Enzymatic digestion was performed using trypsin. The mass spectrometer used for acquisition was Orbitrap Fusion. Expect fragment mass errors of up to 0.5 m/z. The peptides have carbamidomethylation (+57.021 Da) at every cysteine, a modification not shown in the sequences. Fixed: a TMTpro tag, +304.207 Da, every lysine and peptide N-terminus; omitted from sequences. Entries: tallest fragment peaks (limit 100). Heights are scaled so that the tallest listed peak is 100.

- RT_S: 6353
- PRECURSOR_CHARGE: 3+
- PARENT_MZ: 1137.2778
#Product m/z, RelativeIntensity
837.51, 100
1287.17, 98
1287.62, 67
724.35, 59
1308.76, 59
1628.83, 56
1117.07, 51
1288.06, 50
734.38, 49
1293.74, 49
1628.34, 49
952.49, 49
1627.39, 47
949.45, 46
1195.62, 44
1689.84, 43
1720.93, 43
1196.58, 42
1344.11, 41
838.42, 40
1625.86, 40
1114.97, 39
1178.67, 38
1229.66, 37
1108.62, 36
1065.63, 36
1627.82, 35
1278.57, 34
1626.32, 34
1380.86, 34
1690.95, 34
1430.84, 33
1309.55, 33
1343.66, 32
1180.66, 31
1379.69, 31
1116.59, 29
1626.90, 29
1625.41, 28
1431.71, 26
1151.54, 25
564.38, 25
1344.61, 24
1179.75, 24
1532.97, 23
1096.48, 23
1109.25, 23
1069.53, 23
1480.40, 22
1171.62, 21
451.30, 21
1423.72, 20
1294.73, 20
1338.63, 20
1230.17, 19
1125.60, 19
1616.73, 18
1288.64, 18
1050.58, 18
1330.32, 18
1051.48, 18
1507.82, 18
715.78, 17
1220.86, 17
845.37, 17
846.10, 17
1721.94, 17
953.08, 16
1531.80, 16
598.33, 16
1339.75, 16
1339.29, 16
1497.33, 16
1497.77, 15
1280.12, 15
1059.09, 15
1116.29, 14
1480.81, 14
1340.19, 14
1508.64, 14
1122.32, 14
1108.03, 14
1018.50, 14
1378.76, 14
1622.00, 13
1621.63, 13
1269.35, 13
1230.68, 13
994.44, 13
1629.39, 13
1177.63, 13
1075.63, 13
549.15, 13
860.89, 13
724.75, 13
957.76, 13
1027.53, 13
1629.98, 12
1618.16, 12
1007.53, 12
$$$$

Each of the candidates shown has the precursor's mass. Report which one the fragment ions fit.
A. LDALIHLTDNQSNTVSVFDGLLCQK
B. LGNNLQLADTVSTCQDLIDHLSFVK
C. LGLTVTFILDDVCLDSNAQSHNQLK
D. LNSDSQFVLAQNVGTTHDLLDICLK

Answer D: LNSDSQFVLAQNVGTTHDLLDICLK.

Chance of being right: 99%
Fragment assignments: 451.30 [y1]; 564.38 [y2]; 724.35 [y3]; 837.51 [y4]; 952.49 [y5]; 1065.63 [y6]; 1178.67 [y7]; 1293.74 [y8]; 1430.84 [y9]; 1531.80 [y10]; 1689.84 [y12]; 845.37 [y12 2+]; 1338.63 [y21 2+]; 734.38 [b4]; 949.45 [b6]; 1096.48 [b7]; 1195.62 [b8]; 1308.76 [b9]; 1379.69 [b10]; 1507.82 [b11]; 1720.93 [b13]; 860.89 [b13 2+]; 1059.09 [b17 2+]; 1116.59 [b18 2+]; 1229.66 [b20 2+]; 1287.17 [b21 2+]; 1344.11 [b22 2+]; 1423.72 [b23 2+]; 1480.40 [b24 2+]; 1177.63 [b8-H2O]; 1220.86 [b20-H2O 2+]; 838.42 [y4 M+1]; 1179.75 [y7 M+1]; 1294.73 [y8 M+1]; 1431.71 [y9 M+1]; 1508.64 [b11 M+1]; 1690.95 [y12 M+1]; 1721.94 [b13 M+1]